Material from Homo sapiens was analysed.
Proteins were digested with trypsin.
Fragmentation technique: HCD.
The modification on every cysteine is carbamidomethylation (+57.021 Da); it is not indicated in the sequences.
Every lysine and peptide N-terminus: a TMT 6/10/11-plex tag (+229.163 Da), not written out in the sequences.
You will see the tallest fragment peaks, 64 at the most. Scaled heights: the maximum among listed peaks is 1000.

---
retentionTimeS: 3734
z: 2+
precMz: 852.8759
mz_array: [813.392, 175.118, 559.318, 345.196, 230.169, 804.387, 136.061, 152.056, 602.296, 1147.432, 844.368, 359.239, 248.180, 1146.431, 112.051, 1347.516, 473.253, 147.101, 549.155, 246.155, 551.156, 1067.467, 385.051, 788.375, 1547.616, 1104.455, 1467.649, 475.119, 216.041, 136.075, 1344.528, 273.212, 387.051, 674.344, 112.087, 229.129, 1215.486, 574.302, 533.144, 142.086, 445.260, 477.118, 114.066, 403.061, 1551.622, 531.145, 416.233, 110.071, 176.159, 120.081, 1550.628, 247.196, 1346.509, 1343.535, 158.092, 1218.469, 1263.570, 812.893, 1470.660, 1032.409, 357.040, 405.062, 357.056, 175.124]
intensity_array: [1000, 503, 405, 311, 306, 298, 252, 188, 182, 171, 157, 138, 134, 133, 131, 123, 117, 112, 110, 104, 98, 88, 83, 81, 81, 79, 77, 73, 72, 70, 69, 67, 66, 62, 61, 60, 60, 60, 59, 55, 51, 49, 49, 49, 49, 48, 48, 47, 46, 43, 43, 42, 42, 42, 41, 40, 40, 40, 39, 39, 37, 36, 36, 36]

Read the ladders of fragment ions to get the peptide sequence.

Since the precursor at m/z 852.8759 has charge 2+, its neutral mass is 1703.737 Da.

Beginning at water plus a proton (19.018), read the y ions from the C-terminus:
y1 175.118: +156.100 = R
y2 246.155: +71.037 = A
y3 359.239: +113.084 = L/I
y5 559.318: +200.079 = a gap, perhaps A + E
y6 674.344: +115.026 = D
Step from the final y ion to the whole peptide (MH+): 1030.40 = a gap, left open

b ladder from the N-terminus, baseline proton = 1.007:
b1 345.196: +344.189 = D with the terminal +229.16
b2 473.253: +128.057 = Q
b3 602.296: +129.043 = E
b4 788.375: +186.079 = W
b(n) 1146.431: +358.056 = a gap, left open
b(n) 1346.509: +200.078 = a gap, perhaps A + E
Last b -> MH+ - H2O (whole peptide): 340.22 = a gap, left open

Between the cleavages of b 788.375 and y 674.344, by the precursor mass: 243.03 = Y(+79.97)

That gives DQEWY[+79.9663]D[gap 200.078]LAR; these steps do not settle the rest. Leu and Ile weigh the same, so both are written L.

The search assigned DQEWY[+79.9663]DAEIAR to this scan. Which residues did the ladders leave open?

200.078 = AE (calculated 200.080)
Calculated mass 1703.740 Da; observed 1703.737 Da.

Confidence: 99%
Assignments: y1 175.12, y2 246.16, y3 359.24, y5 559.32, y6 674.34, b1 345.20, b2 473.25, b3 602.30, b4 788.38, b6 1146.43, b8 1346.51, y1-NH3 158.09, y2-NH3 229.13, y10-NH3 1343.54, a2 445.26, a3 574.30, prec-NH3^2 844.37, imm. R-NH3 112.09, imm. Y 136.08, imm. Y(ph) 216.04, cleaved tag 230.17, b6 13C 1147.43, y10-NH3 13C 1344.53